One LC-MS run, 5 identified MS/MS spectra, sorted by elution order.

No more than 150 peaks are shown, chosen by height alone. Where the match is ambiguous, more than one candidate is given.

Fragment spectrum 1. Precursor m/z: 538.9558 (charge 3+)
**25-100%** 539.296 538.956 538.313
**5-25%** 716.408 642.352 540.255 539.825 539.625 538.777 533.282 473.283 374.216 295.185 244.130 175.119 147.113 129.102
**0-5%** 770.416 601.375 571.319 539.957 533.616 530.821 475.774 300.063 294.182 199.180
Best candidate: RLEATAQEDKVAQR (99%)
PTMs: none
Matched intensity: 32%
Residues the ladder does not order: R1-T5, A12-Q13
Ions assigned: 175.119 -> y1; 374.216 -> y3; 473.283 -> y4; 601.375 -> y5; 716.408 -> y6; 571.319 -> b5; 642.352 -> b6; 770.416 -> b7; 533.282 -> prec-17^3; 538.956 -> prec^3; 244.130 -> int DK; 533.616 -> prec-17^3 iso1

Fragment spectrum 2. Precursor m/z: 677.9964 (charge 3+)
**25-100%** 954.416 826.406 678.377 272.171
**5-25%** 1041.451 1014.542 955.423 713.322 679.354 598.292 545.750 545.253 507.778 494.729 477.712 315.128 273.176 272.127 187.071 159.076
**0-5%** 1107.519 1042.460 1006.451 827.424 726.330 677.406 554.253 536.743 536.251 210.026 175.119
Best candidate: QFRTEQTDTVLDNPDPR (90%)
PTMs: none
Matched intensity: 48%
Residues the ladder does not order: Q1-D8, N13-D15
Ions assigned: 175.119 -> y1; 272.171 -> y2; 598.292 -> y5; 713.322 -> y6; 826.406 -> y7; 1006.451 -> b8; 1107.519 -> b9; 554.253 -> b9^2; 494.729 -> b8-18^2; 545.253 -> b9-18^2; 273.176 -> y2 iso1; 545.750 -> b9-18^2 iso1

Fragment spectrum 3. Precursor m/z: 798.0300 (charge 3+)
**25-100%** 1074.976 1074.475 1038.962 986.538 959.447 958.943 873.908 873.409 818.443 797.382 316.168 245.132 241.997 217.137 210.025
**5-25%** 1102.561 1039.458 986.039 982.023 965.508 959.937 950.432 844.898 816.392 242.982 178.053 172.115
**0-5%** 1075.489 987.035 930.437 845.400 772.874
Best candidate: MLAC[Carbamidomethyl]GNGGSAGDAQHFSSELLNR (99%)
PTMs: carbamidomethylation on C4
Matched intensity: 69%
Residues the ladder does not order: M1-L2, A10-Q14, S17-R23
Ions assigned: 818.443 -> y7; 965.508 -> y8; 1102.561 -> y9; 772.874 -> y14^2; 816.392 -> y15^2; 844.898 -> y16^2; 873.409 -> y17^2; 930.437 -> y18^2; 958.943 -> y19^2; 1038.962 -> y20^2; 1074.475 -> y21^2; 245.132 -> b2; 316.168 -> b3; 950.432 -> y19-17^2; 217.137 -> a2; 845.400 -> y16^2 iso1; 873.908 -> y17^2 iso1; 959.447 -> y19^2 iso1; 1039.458 -> y20^2 iso1; 1074.976 -> y21^2 iso1

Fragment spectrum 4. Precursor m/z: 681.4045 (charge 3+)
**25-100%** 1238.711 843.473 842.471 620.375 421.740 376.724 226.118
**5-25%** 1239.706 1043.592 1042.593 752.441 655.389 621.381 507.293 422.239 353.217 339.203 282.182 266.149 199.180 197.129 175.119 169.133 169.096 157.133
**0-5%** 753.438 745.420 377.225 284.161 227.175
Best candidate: AIPALPQIPVSLPSQLLER (90%)
PTMs: none
Matched intensity: 89%
Residues the ladder does not order: A1-P3, L5-I8, P9-V10, S11-L12, S14-E18
Ions assigned: 175.119 -> y1; 745.420 -> y6; 842.471 -> y7; 421.740 -> y7^2; 1042.593 -> y9; 1238.711 -> y11; 282.182 -> b3; 353.217 -> b4; 157.133 -> a2; 169.096 -> int PA; 169.133 -> int PV-28; 197.129 -> int PV; 199.180 -> int LL-28; 226.118 -> int PQ; 227.175 -> int LL; 266.149 -> int PVS-18; 284.161 -> int PVS; 339.203 -> int LPQ; 507.293 -> int PALPQ; 620.375 -> int PALPQI; 422.239 -> y7^2 iso1; 621.381 -> int PALPQI iso1; 843.473 -> y7 iso1; 1043.592 -> y9 iso1; 1239.706 -> y11 iso1

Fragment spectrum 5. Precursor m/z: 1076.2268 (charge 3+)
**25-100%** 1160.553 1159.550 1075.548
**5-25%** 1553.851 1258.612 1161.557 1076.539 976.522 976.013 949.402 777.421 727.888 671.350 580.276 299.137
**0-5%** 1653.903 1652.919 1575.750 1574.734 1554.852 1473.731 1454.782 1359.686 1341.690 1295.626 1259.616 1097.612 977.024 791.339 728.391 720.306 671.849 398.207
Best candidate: AIENIEKSVLDELVVTNTVPLSAAAQAC[Carbamidomethyl]DR (90%)
PTMs: carbamidomethylation on C28
Matched intensity: 83%
Residues the ladder does not order: A1-L10, D11-E12, P20-L21, S22-A23, A25-R30
Ions assigned: 720.306 -> y6; 791.339 -> y7; 949.402 -> y9; 1159.550 -> y11; 580.276 -> y11^2; 1258.612 -> y12; 1359.686 -> y13; 1473.731 -> y14; 1574.734 -> y15; 1097.612 -> b10; 1341.690 -> b12; 671.350 -> b12^2; 1454.782 -> b13; 727.888 -> b13^2; 1553.851 -> b14; 777.421 -> b14^2; 1652.919 -> b15; 976.013 -> b18-18^2; 976.522 -> b18-17^2; 671.849 -> b12^2 iso1; 728.391 -> b13^2 iso1; 977.024 -> b18-17^2 iso1; 1160.553 -> y11 iso1; 1161.557 -> y11 iso2; 1259.616 -> y12 iso1; 1554.852 -> b14 iso1; 1575.750 -> y15 iso1

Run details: Source species: Pseudomonas putida KT2440. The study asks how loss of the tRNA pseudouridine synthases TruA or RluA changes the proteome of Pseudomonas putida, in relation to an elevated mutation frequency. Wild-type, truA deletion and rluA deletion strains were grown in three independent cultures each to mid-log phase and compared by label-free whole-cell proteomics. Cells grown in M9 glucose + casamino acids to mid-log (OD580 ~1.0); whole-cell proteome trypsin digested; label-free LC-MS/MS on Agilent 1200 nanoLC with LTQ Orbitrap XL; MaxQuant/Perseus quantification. Enzyme: trypsin. Analysis was carried out on LTQ Orbitrap XL.